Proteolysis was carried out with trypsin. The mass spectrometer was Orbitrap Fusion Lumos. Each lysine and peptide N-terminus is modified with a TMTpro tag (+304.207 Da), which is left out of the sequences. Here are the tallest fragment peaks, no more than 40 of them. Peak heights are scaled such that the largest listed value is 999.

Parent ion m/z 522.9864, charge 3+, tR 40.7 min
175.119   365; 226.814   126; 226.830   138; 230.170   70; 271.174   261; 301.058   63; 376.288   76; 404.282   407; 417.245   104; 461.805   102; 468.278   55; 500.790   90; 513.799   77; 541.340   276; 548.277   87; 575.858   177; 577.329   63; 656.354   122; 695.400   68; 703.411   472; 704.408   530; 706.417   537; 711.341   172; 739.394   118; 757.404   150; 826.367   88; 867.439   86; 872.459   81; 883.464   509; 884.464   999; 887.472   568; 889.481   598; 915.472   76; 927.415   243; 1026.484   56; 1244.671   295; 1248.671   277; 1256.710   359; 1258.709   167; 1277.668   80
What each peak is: 175.12 y1+, 417.25 y3+, 461.81 b3++, 575.86 b5++
Matches: {"GQKVEIER": "90%"}
Formula: C56[13C]14H121N15[15N]4O20
Calculated monoisotopic mass: 1565.9386 Da
Precursor mass error: -0.8 ppm
Matched intensity: 8%
Bond coverage: 3 of 7
Order not shown by the fragments: G1-K3, V4-E5, I6-E7
Looks chimeric with: VHVTDYTNASR/3 at m/z 522.94, with 541.34 b2+, 548.28 y5+, 711.34 y6+, 826.37 y7+, 927.42 y8+, 1026.48 y9+